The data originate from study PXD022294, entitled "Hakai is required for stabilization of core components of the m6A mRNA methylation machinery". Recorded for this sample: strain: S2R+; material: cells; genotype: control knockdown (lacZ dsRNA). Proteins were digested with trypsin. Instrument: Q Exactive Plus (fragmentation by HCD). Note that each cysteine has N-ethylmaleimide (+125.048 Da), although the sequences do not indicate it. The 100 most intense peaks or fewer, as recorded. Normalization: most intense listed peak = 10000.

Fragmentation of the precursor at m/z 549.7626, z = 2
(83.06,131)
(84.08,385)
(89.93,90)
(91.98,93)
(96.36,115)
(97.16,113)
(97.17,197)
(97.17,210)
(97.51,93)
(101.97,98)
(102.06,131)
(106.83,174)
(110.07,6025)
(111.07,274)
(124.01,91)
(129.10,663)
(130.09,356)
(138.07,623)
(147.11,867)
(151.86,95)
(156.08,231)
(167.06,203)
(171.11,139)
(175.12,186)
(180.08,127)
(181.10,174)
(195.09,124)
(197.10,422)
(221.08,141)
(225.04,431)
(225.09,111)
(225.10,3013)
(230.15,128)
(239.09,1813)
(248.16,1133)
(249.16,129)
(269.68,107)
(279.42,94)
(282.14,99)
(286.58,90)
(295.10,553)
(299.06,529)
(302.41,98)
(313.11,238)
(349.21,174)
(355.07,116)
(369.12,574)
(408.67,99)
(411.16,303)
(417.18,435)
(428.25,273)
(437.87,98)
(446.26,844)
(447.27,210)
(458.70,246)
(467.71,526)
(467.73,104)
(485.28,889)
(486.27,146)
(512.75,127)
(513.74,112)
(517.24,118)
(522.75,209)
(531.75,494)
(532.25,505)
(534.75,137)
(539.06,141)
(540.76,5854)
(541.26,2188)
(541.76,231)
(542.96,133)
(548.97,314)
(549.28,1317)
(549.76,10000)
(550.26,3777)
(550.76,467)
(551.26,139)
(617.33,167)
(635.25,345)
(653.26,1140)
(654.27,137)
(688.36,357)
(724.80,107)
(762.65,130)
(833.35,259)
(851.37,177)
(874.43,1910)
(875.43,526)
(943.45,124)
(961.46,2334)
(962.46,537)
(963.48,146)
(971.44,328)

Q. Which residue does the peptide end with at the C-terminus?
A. K, that is, lysine.

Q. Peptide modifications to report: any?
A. No, there is none to report.

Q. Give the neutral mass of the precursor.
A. The value is 1097.511 Da, the product of (m/z − 1.00728) and 2.

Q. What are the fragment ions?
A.
mz,ion
84.08,imm. K-NH3
102.06,imm. E
110.07,imm. H
111.07,imm. H+i
129.10,y1-H2O
130.09,y1-NH3
147.11,y1
197.10,a2
225.10,b2
230.15,y2-H2O
248.16,y2
249.16,y2+i
349.21,y3
411.16,b4
417.18,b9-H2O²⁺
428.25,y4-H2O
446.26,y4
447.27,y4+i
467.71,b10-H2O²⁺
540.76,p-H2O²⁺
541.26,p-H2O²⁺+i
541.76,p-H2O²⁺+2i
549.76,p²⁺
550.26,p²⁺+i
550.76,p²⁺+2i
551.26,p²⁺+3i
617.33,y6
635.25,b7-H2O
653.26,b7
654.27,b7+i
688.36,y7
833.35,b9-H2O
851.37,b9
874.43,y9
875.43,y9+i
943.45,y10-H2O
961.46,y10
962.46,y10+i

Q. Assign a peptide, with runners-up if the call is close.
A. HSGEAGNPTTK
Posterior probability: 99%
Next best: none found

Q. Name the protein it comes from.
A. Not1, isoform H (Not1, A0A0B4LEZ3), residues 2073 to 2083; number of other genes with the same peptide: 1.

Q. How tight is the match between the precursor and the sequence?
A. Taking 549.7624 as the calculated m/z, the error equals +0.5 ppm.